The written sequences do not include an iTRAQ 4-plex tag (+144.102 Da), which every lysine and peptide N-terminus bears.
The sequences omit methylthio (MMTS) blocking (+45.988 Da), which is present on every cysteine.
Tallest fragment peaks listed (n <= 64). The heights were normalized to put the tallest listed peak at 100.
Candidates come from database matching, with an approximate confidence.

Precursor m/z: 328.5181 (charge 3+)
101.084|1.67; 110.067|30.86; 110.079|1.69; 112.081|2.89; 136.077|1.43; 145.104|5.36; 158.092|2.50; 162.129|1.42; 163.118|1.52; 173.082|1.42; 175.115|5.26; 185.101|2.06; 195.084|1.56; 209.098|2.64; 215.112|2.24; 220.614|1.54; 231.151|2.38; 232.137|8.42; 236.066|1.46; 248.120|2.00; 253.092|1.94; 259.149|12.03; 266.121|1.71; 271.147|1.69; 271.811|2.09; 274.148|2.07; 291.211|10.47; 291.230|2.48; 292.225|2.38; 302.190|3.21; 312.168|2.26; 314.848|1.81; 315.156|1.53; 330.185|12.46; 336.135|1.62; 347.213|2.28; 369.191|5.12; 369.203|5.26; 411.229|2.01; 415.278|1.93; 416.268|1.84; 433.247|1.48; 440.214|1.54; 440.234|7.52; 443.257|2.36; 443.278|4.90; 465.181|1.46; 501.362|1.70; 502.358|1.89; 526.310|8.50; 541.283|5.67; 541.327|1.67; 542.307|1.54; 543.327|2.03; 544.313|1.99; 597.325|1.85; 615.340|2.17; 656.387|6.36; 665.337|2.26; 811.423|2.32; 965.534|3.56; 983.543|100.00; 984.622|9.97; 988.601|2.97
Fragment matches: y1 (175.115) | y2 (232.137) | y3 (369.203) | y3 2+ (185.101) | y4 (440.234) | y5 (541.283) | y5 2+ (271.147) | b1 (259.149) | b2 (330.185) | b3 (443.278) | b4 (544.313) | y1-NH3 (158.092) | y2-NH3 (215.112) | b4-H2O (526.310) | a1 (231.151) | a2 (302.190) | a3 (415.278) | parent (983.543) | AHG internal (266.121)
Possible peptides:
- NAITAHGR [very strong]
Elemental formula: C38[13C]3H70N15[15N]O12 | Calculated mass: 982.5430 Da | Share of listed intensity explained: 57% | Backbone bonds with an ion: 7 of 7 | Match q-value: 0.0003 | Order not fixed by the main ion series: none

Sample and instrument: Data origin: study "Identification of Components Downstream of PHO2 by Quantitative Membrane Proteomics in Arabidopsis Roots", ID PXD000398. The sample derives from Arabidopsis thaliana. The sample: material: root; fraction: SCX fraction 48. The digestion used trypsin. Acquisition instrument: TripleTOF 5600.